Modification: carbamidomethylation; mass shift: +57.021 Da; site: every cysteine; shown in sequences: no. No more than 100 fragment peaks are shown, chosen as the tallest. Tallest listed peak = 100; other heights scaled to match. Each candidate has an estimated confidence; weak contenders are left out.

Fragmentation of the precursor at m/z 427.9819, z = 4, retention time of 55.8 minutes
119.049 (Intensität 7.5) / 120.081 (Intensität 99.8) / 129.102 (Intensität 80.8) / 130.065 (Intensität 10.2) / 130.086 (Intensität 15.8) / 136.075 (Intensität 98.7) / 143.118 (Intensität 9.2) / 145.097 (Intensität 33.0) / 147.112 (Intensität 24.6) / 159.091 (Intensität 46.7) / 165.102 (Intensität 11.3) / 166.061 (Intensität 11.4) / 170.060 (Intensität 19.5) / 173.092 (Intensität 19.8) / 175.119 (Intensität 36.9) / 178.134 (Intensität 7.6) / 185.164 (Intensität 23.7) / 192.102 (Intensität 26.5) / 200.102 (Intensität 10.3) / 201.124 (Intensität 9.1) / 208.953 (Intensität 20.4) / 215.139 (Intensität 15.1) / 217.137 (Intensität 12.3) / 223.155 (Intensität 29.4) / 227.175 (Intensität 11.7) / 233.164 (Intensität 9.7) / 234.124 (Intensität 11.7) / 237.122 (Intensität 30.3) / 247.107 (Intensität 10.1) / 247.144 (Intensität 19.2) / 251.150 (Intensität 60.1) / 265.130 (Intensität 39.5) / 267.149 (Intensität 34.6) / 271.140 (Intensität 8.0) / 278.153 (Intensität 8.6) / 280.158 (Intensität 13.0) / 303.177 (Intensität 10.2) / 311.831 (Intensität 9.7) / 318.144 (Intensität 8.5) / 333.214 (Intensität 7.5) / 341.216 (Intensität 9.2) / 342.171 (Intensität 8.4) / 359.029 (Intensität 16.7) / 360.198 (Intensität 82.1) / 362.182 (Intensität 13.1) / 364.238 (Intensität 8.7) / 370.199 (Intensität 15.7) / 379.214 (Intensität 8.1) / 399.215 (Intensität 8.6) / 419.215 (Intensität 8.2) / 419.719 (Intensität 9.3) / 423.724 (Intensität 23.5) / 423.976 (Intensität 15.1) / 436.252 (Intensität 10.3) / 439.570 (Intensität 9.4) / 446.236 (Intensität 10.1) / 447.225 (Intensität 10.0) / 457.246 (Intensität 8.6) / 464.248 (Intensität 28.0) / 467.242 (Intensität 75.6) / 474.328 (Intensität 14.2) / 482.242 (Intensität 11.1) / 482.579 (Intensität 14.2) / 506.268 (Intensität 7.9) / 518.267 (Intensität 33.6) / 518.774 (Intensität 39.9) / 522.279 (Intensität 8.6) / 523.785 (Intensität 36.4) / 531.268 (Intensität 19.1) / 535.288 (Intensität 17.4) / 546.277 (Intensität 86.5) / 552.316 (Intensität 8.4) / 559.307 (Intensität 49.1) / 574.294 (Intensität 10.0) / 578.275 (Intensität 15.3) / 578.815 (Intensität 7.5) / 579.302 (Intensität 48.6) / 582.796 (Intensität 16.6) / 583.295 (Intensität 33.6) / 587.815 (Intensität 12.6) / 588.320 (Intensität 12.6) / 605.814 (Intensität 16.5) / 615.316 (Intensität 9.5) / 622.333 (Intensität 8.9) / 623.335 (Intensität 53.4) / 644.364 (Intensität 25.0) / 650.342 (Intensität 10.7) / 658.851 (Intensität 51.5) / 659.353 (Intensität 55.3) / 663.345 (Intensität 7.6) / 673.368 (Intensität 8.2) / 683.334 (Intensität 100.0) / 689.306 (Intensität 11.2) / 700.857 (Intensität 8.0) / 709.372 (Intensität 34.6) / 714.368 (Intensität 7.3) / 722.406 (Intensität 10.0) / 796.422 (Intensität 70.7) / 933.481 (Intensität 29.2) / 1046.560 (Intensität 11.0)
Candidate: KYTAAQLHLHWGQR (99%)
PTMs: none
Formula: C78H117N25O19
Precursor neutral mass: 1707.898 Da
Fragment matches: {"136.075": "imm Y", "145.097": "internal TA-CO", "159.091": "imm W", "173.092": "internal TA", "175.119": "y1", "200.102": "internal AQ", "223.155": "internal LH-CO", "251.150": "internal LH", "265.130": "y4-NH3++", "271.140": "internal AAQ", "303.177": "y2", "311.831": "y7+++", "342.171": "y5++", "360.198": "y3", "423.724": "parent-NH3++++", "423.976": "parent-NH3++++ 13C", "436.252": "a4", "439.570": "y11+++", "446.236": "b4-H2O", "447.225": "b4-NH3", "457.246": "b8++", "464.248": "b4", "467.242": "y7++", "523.785": "y8++", "535.288": "b5", "546.277": "y4", "579.302": "y9-NH3++", "587.815": "y9++", "588.320": "y9++ 13C", "623.335": "y10++", "650.342": "y11-NH3++", "658.851": "y11++", "659.353": "y11++ 13C", "663.345": "b6", "683.334": "y5", "700.857": "y12-NH3++", "709.372": "y12++", "796.422": "y6", "933.481": "y7", "1046.560": "y8"}

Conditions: The sample originates from Mus musculus. Recorded for this sample: material: retina; genotype: Pde6b rd10 homozygous; health: retinitis pigmentosa model; time: postnatal day 38; setting: dark rearing to postnatal day 28, then cyclic light rearing for 9 days; sex: male. Digest: trypsin. Peptides were fragmented with HCD and the spectra were recorded on Q Exactive.